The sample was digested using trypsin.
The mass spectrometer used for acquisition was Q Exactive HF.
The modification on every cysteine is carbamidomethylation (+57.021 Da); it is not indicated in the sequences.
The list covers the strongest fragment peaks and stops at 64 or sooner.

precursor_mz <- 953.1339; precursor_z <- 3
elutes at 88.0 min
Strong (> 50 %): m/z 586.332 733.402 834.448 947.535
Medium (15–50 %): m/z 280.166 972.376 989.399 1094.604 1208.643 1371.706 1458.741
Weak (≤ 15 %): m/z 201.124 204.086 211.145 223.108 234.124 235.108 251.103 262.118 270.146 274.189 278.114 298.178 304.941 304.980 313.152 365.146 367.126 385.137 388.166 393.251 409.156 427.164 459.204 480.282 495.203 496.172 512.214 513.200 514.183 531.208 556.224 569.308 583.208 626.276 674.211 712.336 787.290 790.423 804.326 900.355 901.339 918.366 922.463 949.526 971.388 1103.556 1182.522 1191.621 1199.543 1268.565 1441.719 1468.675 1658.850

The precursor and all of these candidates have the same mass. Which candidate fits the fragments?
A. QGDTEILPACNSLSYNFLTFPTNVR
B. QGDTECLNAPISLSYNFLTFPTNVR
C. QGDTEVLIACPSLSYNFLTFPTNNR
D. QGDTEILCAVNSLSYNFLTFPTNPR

The peptide is QGDTECLNAPISLSYNFLTFPTNVR (B). Matched b and y ions stand at 12 for A, 15 for B, 1 for C and 1 for D.

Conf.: very strong
Explained peaks:
274.189 y2
586.332 y5
733.402 y6
834.448 y7
947.535 y8
1094.604 y9
1208.643 y10
1371.706 y11
1458.741 y12
1658.850 y14
531.208 b5
804.326 b7
918.366 b8
989.399 b9
1199.543 b11
569.308 y5-17
1191.621 y10-17
1441.719 y12-17
385.137 b4-17
513.200 b5-18
514.183 b5-17
674.211 b6-17
787.290 b7-17
900.355 b8-18
901.339 b8-17
971.388 b9-18
972.376 b9-17
1182.522 b11-17
1268.565 b12-18
1468.675 b14-18
201.124 internal-IS
211.145 internal-PI
223.108 internal-SY-28
234.124 internal-NF-28
251.103 internal-SY
262.118 internal-NF
278.114 internal-YN
280.166 internal-PIS-18
298.178 internal-PIS
313.152 internal-PTN
365.146 internal-SYN
388.166 internal-CLN
459.204 internal-CLNA
512.214 internal-SYNF